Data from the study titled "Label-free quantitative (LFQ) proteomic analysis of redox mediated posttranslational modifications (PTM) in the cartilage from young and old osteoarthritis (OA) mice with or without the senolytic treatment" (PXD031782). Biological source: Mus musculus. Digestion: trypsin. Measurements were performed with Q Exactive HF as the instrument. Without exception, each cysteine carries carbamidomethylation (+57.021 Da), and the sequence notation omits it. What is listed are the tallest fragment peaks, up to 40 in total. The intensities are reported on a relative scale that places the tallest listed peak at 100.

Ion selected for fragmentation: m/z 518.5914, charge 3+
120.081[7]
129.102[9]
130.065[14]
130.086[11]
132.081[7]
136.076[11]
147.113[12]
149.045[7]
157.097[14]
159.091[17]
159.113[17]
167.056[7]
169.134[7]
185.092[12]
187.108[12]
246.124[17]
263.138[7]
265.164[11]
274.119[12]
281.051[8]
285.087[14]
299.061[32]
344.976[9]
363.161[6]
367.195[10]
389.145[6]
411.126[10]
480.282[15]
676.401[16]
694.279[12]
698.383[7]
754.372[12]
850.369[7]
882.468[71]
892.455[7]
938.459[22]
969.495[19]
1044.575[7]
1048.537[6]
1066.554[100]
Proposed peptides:
#1 VSWDPSPSPVLGYK with a sodium ion in place of a proton (+21.982 Da) (unlocalised), 0.90
Protein's organism: Mus musculus
Observed mass: 1552.752 Da
Peak identities: 129.10 y1-H2O, 130.09 y1-NH3, 136.08 Y immonium, 147.11 y1, 159.09 W immonium, 159.11 a2, 187.11 b2, 367.20 y3, 411.13 internal-SWD(+21.98), 480.28 y4, 676.40 y6, 694.28 b6, 1044.58 y10